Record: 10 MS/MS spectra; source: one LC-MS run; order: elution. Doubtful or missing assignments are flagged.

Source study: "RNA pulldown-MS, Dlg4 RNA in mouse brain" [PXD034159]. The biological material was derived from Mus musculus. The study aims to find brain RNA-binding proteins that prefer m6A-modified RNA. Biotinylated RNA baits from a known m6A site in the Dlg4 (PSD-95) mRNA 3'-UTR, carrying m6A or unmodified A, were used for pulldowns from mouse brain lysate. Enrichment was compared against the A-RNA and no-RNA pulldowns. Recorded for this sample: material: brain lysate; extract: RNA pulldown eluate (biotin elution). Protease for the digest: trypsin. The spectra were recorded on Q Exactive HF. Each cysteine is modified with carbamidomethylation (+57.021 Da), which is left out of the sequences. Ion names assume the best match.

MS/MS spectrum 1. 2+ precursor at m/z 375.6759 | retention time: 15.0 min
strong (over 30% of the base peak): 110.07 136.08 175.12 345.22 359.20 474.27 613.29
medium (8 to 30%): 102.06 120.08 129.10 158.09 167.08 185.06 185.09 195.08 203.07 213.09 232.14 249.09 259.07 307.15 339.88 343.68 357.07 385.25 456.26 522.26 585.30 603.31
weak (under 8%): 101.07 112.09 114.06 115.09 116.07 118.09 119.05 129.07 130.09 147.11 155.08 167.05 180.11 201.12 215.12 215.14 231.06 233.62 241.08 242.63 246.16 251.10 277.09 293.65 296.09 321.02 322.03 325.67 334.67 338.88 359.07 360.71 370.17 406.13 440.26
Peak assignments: none made
Interpretation: unknown

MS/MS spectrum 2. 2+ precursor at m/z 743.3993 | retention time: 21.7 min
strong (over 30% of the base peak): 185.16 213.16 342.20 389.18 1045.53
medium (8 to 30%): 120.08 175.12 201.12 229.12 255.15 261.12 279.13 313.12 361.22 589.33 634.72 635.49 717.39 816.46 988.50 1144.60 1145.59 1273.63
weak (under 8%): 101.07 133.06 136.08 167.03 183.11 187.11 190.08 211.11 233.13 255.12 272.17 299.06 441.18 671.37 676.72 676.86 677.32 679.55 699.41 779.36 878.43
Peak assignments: none made
Interpretation: not identified

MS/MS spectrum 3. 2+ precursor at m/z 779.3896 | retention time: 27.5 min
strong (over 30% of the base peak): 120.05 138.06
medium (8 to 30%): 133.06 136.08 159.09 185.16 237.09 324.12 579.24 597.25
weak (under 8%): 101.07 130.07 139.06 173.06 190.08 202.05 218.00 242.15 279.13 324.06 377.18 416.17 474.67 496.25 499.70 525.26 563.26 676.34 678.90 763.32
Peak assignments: y(5) 563.26; y(6) +L 676.34; imm Y 136.08
Interpretation: YRFNMGLLMGEAR
Confidence: low

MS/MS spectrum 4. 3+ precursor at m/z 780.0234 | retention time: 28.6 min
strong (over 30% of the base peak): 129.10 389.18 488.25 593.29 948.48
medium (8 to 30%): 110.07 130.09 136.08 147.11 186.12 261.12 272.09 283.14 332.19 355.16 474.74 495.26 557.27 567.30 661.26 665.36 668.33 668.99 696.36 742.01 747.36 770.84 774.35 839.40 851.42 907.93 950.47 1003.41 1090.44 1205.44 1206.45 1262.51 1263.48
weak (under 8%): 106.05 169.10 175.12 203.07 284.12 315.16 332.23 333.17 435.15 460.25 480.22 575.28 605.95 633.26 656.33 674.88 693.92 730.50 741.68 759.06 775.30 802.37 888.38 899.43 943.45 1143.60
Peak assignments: none made
Interpretation: none found

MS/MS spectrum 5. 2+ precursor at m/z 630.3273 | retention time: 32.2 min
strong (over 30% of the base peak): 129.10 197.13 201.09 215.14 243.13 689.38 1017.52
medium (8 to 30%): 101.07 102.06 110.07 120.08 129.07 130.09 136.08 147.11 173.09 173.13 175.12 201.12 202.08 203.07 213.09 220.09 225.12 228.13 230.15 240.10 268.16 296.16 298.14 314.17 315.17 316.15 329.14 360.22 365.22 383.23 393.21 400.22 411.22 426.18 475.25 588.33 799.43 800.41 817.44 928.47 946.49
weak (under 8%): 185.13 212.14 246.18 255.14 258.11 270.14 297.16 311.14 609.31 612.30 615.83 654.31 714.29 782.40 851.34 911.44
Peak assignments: none made
Interpretation: not identified

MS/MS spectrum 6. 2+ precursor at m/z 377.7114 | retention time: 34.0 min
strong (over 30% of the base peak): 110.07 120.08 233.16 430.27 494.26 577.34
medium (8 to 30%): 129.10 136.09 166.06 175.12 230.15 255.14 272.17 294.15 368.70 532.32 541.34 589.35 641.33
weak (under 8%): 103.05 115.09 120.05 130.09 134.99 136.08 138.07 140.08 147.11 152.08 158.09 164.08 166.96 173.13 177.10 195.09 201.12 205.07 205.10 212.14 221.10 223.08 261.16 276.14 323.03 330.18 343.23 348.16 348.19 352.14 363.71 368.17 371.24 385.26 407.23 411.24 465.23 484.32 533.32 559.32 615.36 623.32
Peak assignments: none made
Interpretation: unidentified

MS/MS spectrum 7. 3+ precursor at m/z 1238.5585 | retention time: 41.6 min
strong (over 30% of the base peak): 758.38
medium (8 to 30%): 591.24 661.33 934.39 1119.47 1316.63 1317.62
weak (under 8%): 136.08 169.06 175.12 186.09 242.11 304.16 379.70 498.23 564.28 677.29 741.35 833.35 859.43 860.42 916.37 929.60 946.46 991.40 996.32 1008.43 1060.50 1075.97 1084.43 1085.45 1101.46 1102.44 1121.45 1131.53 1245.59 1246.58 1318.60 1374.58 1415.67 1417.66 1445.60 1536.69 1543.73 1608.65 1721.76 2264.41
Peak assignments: y(1) +R 175.12; y(2) +E 304.16; y(4) +PY 564.28; y(5) +P 661.33; y(6) +P 758.38; y(6)++ 379.70; y(7) +T 859.43; y(8) +S 946.46; y(9) +N 1060.50; y(10) +A 1131.53; y(11) +N 1245.59; y(12) +A 1316.63; y(13) +V 1415.67; y(15) +GA 1543.73; b(2) +GQ 186.09; b(6) 498.23; b(9) +YDG 833.35; b(10) +T 934.39; b(11) +G 991.40; b(12) +Q 1119.47; b(15) +PSA 1374.58; b(18) +AYL 1721.76; y(6)-NH3 741.35; b(2)-NH3 169.06; b(10)-H2O 916.37; b(12)-H2O 1101.46; b(12)-NH3 1102.44; internal PGS 242.11; internal PGSAYD 591.24; imm Y 136.08; y(12) 13C 1317.62
Interpretation: GQPGSAYDGTGQPSAAYLSM[+15.9949]SQGAVANANSTPPPYER
Confidence: very high
Mass error: -4.4 ppm
Explained intensity: 89%
Cleavages seen: 21 of 36

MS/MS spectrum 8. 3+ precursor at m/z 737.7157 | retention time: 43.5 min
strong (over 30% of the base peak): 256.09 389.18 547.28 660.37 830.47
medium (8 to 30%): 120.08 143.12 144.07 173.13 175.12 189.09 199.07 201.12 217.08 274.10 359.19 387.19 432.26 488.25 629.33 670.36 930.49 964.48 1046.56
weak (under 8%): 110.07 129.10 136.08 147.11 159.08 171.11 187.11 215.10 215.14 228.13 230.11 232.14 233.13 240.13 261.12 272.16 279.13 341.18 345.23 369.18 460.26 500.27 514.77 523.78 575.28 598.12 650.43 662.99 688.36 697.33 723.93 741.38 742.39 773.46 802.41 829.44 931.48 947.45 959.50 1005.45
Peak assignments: none made
Interpretation: not identified

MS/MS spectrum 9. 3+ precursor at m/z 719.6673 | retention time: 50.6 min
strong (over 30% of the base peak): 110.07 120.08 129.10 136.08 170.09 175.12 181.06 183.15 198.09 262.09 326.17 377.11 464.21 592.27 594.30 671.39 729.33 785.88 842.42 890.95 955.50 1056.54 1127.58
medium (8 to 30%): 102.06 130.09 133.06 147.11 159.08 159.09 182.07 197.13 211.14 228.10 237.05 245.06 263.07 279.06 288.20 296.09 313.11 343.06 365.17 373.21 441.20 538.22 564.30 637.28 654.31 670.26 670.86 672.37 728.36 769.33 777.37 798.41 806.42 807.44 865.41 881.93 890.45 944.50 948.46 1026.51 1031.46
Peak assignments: none made
Interpretation: no peptide assigned

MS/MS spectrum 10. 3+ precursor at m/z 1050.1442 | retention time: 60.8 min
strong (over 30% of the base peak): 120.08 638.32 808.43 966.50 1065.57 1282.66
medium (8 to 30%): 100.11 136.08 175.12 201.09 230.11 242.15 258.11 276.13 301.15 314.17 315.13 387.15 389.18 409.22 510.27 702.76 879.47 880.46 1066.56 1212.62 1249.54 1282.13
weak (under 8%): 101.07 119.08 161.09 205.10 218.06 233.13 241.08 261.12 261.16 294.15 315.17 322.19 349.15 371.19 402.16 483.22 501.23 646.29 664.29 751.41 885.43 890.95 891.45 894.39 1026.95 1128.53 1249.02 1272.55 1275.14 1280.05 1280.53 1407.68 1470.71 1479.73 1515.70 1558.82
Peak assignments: none made
Interpretation: unidentified